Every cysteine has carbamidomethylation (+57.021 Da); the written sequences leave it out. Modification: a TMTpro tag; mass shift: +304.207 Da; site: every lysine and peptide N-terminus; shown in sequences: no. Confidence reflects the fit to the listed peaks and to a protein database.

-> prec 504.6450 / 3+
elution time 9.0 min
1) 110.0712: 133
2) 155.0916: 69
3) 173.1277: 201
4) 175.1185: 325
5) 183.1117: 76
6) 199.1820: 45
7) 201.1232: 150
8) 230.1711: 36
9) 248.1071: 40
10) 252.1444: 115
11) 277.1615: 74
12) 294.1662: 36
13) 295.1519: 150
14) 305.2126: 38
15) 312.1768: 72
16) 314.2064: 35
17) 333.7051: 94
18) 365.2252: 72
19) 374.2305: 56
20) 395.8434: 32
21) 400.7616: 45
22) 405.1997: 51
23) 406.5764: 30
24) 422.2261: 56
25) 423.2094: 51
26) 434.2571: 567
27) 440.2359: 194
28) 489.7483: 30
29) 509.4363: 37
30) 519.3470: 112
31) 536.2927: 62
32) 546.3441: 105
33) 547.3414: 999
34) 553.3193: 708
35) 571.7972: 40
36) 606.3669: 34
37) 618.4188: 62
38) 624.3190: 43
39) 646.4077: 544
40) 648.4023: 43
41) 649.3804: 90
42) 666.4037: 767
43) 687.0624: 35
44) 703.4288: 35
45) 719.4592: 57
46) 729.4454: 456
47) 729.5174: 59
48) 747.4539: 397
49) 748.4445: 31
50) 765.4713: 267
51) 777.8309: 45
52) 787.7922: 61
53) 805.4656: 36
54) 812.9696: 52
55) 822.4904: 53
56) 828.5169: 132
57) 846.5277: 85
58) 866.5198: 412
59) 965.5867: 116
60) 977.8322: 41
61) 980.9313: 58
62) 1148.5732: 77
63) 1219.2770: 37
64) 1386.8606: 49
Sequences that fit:
* ELVTVLLQHR: 99%
Mods: only the fixed ones
Chemical formula: C62[13C]7H119N17[15N]2O18
Precursor error: -1.6 ppm
Bonds covered: 9 of 9
Organism: Homo sapiens
Neutral mass: 1510.913 Da
Stretches of unproven order: none
Peak identities: 175.1185 [y1], 312.1768 [y2], 440.2359 [y3], 553.3193 [y4], 277.1615 [y4^2+], 666.4037 [y5], 333.7051 [y5^2+], 765.4713 [y6], 866.5198 [y7], 965.5867 [y8], 434.2571 [b1], 547.3414 [b2], 646.4077 [b3], 747.4539 [b4], 846.5277 [b5], 294.1662 [y2-18], 295.1519 [y2-17], 422.2261 [y3-18], 423.2094 [y3-17], 536.2927 [y4-17], 649.3804 [y5-17], 748.4445 [y6-17], 729.4454 [b4-18], 828.5169 [b5-18], 519.3470 [a2], 618.4188 [a3], 719.4592 [a4], 173.1277 [VT-28 internal], 183.1117 [VT-18 internal], 201.1232 [VT internal], 314.2064 [LVT internal], 110.0712 [imm. H], 305.2126 [tag ion]

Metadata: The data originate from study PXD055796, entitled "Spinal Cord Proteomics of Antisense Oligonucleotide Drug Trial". In terms of species, the sample is from Homo sapiens. Enzyme used for proteolysis: trypsin. Mass spectrometer: Orbitrap Astral. Fragmentation method: HCD.